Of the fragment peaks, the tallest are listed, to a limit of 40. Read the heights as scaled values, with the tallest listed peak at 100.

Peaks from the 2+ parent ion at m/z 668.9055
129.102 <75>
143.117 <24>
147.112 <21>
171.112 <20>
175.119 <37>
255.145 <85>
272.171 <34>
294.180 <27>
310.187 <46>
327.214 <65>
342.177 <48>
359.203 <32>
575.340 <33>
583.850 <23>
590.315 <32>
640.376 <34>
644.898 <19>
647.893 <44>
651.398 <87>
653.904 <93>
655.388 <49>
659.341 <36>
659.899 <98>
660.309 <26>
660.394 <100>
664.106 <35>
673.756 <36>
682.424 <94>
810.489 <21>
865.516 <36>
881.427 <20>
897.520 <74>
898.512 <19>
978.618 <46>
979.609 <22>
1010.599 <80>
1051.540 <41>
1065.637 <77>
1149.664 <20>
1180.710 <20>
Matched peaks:
* 175.12 = y1+ +R
* 272.17 = y2+ +P
* 359.20 = y3+ +S
* 682.42 = y6+ +PLL
* 810.49 = y7+ +Q
* 897.52 = y8+ +S
* 1010.60 = y9+ +I
* 583.85 = y10++ +R
* 171.11 = b2+ +AV
* 327.21 = b3+ +R
* 655.39 = b6+ +ISQ
* 865.52 = b8+ +PL
* 978.62 = b9+ +L
* 1065.64 = b10+ +S
* 255.15 = y2-NH3+
* 342.18 = y3-NH3+
* 1149.66 = y10-NH3+
* 575.34 = y10-NH3++
* 310.19 = b3-NH3+
* 143.12 = a2+
* 659.90 = precursor-H2O++
* 660.39 = precursor-NH3++
Ranked matches:
1. AVRISQPLLSPR	99%
Explained intensity: 62%; Measured neutral mass: 1335.796 Da; Residues the ladder does not order: A1-V2, P7-L8

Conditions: Recorded for this sample: run type: standard. These are HCD spectra. Source: synthetic peptides.